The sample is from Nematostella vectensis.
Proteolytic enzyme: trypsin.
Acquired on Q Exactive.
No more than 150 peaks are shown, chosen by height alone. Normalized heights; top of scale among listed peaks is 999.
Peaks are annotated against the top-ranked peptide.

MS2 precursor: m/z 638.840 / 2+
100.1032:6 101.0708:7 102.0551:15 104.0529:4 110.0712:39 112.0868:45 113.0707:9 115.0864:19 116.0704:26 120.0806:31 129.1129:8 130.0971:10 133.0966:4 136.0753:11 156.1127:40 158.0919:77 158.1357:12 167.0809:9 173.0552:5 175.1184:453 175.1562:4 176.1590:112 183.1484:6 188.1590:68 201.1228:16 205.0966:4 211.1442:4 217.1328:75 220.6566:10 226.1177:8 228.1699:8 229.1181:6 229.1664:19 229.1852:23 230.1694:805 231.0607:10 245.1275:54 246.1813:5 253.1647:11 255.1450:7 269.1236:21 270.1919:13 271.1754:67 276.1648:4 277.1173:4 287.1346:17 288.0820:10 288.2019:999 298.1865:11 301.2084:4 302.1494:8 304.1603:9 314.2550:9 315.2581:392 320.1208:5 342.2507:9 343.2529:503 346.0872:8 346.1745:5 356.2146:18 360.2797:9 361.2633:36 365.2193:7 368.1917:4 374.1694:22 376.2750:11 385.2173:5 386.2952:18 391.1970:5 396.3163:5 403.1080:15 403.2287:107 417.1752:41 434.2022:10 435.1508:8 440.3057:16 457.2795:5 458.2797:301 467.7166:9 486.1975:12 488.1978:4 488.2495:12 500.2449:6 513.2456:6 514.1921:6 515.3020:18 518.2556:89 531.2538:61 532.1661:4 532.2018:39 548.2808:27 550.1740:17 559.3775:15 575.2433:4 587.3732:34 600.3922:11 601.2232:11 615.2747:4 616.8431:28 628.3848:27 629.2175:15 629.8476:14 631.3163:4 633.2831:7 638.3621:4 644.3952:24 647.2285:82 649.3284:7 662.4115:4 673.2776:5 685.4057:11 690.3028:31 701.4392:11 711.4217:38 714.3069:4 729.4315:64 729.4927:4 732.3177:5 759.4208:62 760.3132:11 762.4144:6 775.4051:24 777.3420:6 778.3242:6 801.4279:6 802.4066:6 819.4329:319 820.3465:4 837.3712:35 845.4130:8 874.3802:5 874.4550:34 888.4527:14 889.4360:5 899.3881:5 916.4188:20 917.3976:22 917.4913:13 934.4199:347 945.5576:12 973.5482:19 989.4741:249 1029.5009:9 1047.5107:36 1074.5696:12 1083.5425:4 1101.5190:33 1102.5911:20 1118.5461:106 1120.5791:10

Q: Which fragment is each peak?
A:
- 288.2019: y2
- 230.1694: whole tag
- 343.2529: b1
- 175.1184: y1
- 315.2581: a1
- 934.4199: y8
- 989.4741: b7
- 403.2287: y3
- 518.2556: y4
- 647.2285: internal-PFGDDD
- 158.0919: y1-NH3
- 217.1328: internal-PF-CO
- 271.1754: y2-NH3
- 759.4208: b5
- 245.1275: internal-PF
- 112.0868: immonium R-NH3
- 417.1752: internal-PFGD
- 532.2018: internal-PFGDD
- 837.3712: y7
- 874.4550: b6
- 587.3732: b3
- 690.3028: y6
- 120.0806: immonium F
- 644.3952: b4
- 917.3976: y8-NH3
- 916.4188: y8-H2O
- 440.3057: b2
- 201.1228: internal-DL-CO
- 559.3775: a3
- 403.1080: internal-GDDD
- 270.1919: y2-H2O
- 231.0607: internal-DD
- 288.0820: internal-GDD
- 467.7166: y8(2+)
- 129.1129: immonium R
- 302.1494: internal-PFG
- 346.0872: internal-DDD
- 435.1508: internal-FGDD
- 633.2831: y5
- 500.2449: y4-H2O
- 229.1181: internal-DL
- 673.2776: y6-NH3
- 173.0552: internal-GD
- 320.1208: internal-FGD
- 385.2173: y3-H2O
- 615.2747: y5-H2O
- 205.0966: internal-FG
- 820.3465: y7-NH3

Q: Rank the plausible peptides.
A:
1. (tmt)-LPFGDDDLR (0.99)

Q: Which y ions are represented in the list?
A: y1, y2, y3, y4, y5, y6, y7 and y8.

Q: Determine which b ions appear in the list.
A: b1, b2, b3, b4, b5, b6 and b7.

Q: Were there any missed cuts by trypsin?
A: None were missed.